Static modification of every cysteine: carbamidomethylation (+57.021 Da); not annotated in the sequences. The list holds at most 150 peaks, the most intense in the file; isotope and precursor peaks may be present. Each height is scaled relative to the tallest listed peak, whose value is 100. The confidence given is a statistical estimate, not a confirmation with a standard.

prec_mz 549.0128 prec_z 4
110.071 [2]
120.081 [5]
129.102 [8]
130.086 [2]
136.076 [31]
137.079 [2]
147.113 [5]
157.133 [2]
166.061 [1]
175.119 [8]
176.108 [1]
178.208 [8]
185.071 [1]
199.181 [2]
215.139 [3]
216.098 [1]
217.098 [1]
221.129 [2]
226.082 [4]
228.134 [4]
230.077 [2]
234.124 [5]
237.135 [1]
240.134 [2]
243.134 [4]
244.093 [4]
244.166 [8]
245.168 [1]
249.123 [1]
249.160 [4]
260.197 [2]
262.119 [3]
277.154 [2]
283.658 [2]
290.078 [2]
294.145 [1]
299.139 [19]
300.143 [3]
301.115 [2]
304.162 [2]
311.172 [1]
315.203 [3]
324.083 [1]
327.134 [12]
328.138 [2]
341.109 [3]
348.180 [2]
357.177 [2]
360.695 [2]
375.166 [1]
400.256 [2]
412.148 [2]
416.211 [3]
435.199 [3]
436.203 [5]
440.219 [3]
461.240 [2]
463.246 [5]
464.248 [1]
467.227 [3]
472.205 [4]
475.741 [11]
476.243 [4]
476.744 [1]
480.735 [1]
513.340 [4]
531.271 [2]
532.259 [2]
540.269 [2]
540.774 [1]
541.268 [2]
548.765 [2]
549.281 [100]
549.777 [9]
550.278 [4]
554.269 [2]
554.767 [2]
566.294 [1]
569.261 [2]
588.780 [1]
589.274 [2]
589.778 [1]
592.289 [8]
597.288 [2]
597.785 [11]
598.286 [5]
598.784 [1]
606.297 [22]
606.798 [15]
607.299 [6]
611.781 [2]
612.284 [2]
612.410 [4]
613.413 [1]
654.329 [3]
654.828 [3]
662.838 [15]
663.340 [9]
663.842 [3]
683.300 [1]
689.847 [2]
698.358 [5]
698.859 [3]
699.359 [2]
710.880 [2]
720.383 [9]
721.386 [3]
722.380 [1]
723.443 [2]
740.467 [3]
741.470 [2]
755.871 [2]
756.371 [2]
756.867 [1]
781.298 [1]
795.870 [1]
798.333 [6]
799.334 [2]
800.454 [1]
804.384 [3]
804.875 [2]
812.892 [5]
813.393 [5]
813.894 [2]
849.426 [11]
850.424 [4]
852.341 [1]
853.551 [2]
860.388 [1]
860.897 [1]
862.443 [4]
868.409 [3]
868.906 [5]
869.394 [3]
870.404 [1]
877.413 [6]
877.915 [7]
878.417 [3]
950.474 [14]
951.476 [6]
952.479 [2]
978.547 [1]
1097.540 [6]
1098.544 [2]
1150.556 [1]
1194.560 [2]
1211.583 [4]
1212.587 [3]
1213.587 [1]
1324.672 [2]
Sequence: YYIENDALNFTEKECKR, confident, 99%
Modified residues: only the fixed ones | Formula: C96H145N25O32S | Mass error: +0.6 ppm | Backbone bonds with an ion: 14 of 16 | Order not fixed by the main ion series: C15-K16
Interpreted peaks:
120.081	imm(F)
136.076	imm(Y)
137.079	imm(Y) iso1
175.119	y1
215.139	int(IE-CO)
216.098	int(EN-CO)
221.129	int(FT-CO)
226.082	int(EN-H2O)
228.134	int(LN)
230.077	int(ND)
234.124	int(NF-CO)
243.134	int(IE)
244.093	int(EN)
249.123	int(FT)
249.160	int(YI-CO)
262.119	int(NF)
277.154	int(YI)
290.078	int(EC)
299.139	a2
300.143	a2 iso1
301.115	int(NDA)
327.134	b2
328.138	b2 iso1
357.177	int(IEN)
360.695	y5++
416.211	y6-H2O++
440.219	b3
463.246	y3
464.248	y3 iso1
467.227	y7-NH3++
472.205	int(IEND)
475.741	y7++
476.243	y7++ iso1
476.744	y7++ iso2
540.269	y8-H2O++
540.774	y8-H2O++ iso1
541.268	a4
569.261	b4
592.289	y4
597.288	y9-H2O++
597.785	y9-NH3++
598.286	y9-NH3++ iso1
598.784	y9-NH3++ iso2
606.297	y9++
606.798	y9++ iso1
607.299	y9++ iso2
654.329	y10-NH3++
654.828	y10-NH3++ iso1
662.838	y10++
663.340	y10++ iso1
663.842	y10++ iso2
683.300	b5
689.847	y11-NH3++
698.358	y11++
698.859	y11++ iso1
699.359	y11++ iso2
720.383	y5
721.386	y5 iso1
722.380	y5 iso2
755.871	y12++
756.371	y12++ iso1
756.867	y12++ iso2
781.298	b6-NH3
798.333	b6
799.334	b6 iso1
804.384	y13-NH3++
804.875	y13-NH3++ iso1
812.892	y13++
813.393	y13++ iso1
813.894	y13++ iso2
849.426	y6
850.424	y6 iso1
852.341	b7-NH3
868.409	y14-H2O++
868.906	y14-NH3++
869.394	y14-NH3++ iso1
877.413	y14++
877.915	y14++ iso1
878.417	y14++ iso2
950.474	y7
951.476	y7 iso1
952.479	y7 iso2
1097.540	y8
1098.544	y8 iso1
1194.560	y9-NH3
1211.583	y9
1212.587	y9 iso1
1213.587	y9 iso2
1324.672	y10

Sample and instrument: The sample was obtained from Borreliella burgdorferi. The sample: run type: fraction series; strain: B31-5A4; extract: total proteome, high pH reversed-phase fractionation; fraction: fraction 1.